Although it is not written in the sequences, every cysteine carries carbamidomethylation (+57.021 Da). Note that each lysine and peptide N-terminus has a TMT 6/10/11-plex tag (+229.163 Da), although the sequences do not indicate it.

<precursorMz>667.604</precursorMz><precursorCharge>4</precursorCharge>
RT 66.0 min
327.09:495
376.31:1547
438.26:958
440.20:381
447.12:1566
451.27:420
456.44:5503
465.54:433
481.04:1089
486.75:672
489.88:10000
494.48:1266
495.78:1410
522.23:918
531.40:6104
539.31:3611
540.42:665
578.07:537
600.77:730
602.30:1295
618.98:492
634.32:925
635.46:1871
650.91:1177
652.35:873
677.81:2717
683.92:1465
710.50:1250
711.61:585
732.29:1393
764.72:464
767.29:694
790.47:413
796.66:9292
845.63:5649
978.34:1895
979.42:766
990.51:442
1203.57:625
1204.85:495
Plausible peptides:
  AHPPVTSAPLS[+79.9663]PPQPNDLYK (0.90)
  AHPPVTS[+79.9663]APLSPPQPNDLYK (0.05)
The doubt is over which residue is modified.
PTMs: phosphorylation on S11; Calculated mass: 2666.3875 Da; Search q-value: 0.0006; Protein's organism: Homo sapiens
Labelled peaks for the leading candidate: y1 (376.31); b2 (438.26); y6 2+ (489.88); b8 2+ (495.78); y2-NH3 (522.23); y2 (539.31); y2 isotope (540.42); b10 2+ (600.77); y8 2+ (602.30); y3-H2O (634.32); b11-H3PO4 2+ or y3-NH3 (635.46); y9 2+ (650.91); y3 (652.35); b12-H3PO4 2+ (683.92); y4 (767.29); y12-H3PO4 2+ (790.47); b14-H3PO4 2+ (796.66); b14 2+ (845.63); y6 (978.34); y6 isotope (979.42); b8 (990.51); y8 (1203.57)

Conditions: Biological source: Homo sapiens. Conditions of this sample: strain: HEK293T; material: cells; extract: phosphopeptide enrichment (Fe-NTA); fraction: 6. Proteins were proteolysed with trypsin. Instrument used: Orbitrap Fusion Lumos. Fragmentation used: CID. Fragment masses are of low resolution, good to about 0.5 m/z.